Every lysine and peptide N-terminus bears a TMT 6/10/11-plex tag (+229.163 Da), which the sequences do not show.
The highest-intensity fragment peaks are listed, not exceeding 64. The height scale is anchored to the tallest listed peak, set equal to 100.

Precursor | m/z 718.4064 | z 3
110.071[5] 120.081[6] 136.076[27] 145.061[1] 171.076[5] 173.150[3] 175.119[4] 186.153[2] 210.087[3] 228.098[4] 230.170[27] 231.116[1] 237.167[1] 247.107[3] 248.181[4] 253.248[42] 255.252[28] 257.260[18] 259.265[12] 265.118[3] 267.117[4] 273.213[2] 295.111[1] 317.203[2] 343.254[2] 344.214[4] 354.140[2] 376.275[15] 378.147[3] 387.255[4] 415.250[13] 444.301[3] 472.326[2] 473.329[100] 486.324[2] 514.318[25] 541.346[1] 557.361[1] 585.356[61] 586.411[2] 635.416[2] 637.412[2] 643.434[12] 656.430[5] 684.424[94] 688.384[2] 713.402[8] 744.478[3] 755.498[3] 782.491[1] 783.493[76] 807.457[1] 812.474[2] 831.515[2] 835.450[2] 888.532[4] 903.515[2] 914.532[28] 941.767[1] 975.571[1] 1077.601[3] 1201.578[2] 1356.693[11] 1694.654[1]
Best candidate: NAVAVVMYTSGSTGLPK
Posterior probability: 99%
Alternatives: nothing close
PTMs: only the fixed ones; Formula: C90[13C]8H163N21[15N]2O28S; Precursor mass error: +0.3 ppm; Explained intensity: 73%; Backbone bonds with an ion: 16 of 16; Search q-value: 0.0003; Protein: Long chain acyl-CoA synthetase 8 (KIW84_053074, A0A9D4WRR2); Position in protein: 280-296; Stretches of unproven order: none
Fragment ions: 376.275 (y1+), 473.329 (y2+), 237.167 (y2++), 586.411 (y3+), 643.434 (y4+), 744.478 (y5+), 831.515 (y6+), 888.532 (y7+), 975.571 (y8+), 344.214 (b1+), 415.250 (b2+), 514.318 (b3+), 585.356 (b4+), 684.424 (b5+), 783.493 (b6+), 914.532 (b7+), 1077.601 (b8+), 387.255 (a2+), 486.324 (a3+), 557.361 (a4+), 656.430 (a5+), 755.498 (a6+), 145.061 (internal SG), 231.116 (internal VM), 247.107 (internal YT-H2O), 265.118 (internal YT), 267.117 (internal MY-CO), 295.111 (internal MY), 136.076 (imm(Y)), 230.170 (intact tag)

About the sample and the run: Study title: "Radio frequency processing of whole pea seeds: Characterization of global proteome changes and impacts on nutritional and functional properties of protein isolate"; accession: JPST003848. The sample was sourced from Lathyrus oleraceus subsp. oleraceus. Yellow pea seeds were treated with radio frequency processing and the protein isolate was analysed by TMT-labelled global proteomics. Runs are fractions of two TMT plexes; the mixed conditions are labelled within each run. The proteins underwent trypsin digestion. Instrument = Q Exactive.